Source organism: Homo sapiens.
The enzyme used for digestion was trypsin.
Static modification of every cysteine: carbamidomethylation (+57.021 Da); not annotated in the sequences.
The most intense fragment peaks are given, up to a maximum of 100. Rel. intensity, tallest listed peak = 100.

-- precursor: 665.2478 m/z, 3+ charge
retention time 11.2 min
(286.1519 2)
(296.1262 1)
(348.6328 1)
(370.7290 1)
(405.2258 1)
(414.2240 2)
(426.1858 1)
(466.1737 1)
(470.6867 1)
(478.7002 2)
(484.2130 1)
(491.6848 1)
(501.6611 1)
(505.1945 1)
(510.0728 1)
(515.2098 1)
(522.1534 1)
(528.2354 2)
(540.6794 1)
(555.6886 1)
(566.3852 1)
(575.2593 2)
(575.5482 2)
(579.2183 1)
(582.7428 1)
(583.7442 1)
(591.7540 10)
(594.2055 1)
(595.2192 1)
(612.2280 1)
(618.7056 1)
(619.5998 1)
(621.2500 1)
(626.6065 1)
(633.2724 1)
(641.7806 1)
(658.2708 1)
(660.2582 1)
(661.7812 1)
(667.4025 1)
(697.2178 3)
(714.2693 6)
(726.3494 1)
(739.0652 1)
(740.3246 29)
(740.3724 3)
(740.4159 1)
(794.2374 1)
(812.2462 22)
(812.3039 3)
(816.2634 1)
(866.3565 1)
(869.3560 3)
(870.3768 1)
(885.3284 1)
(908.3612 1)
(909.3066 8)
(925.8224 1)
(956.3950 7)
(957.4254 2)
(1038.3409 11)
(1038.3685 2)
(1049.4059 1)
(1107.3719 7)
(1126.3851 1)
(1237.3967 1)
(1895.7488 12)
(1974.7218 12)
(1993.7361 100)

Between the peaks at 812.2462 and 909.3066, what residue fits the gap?
The step is 97.0604; proline (P) has residue mass 97.0528 and matches it.

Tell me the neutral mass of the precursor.
1992.722 Da; that is (m/z − 1.00728) times 3.

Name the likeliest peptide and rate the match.
RES[+79.9663]EDDPESEPDDHEK (prob. 0.99)

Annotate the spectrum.
1993.74 -> prec | 740.32 -> y6 | 812.25 -> b6 | 1038.34 -> b8 | 591.75 -> y10++ | 909.31 -> b7 | 956.40 -> y8 | 1107.37 -> b9-H2O | 714.27 -> b6-H3PO4 | 869.36 -> y7 | 697.22 -> b5 | 478.70 -> y8++ | 528.24 -> y4 | 286.15 -> b2 | 618.71 -> b10-H2O++ | 484.21 -> b4-H3PO4 | 582.74 -> y10-H2O++ | 794.24 -> b6-H2O | 470.69 -> b8-H3PO4++ | 426.19 -> y7-H2O++ | 1237.40 -> b10-NH3

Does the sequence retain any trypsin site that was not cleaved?
Count: 1. Location: after R1.

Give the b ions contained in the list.
b2, b5, b6, b7 and b8.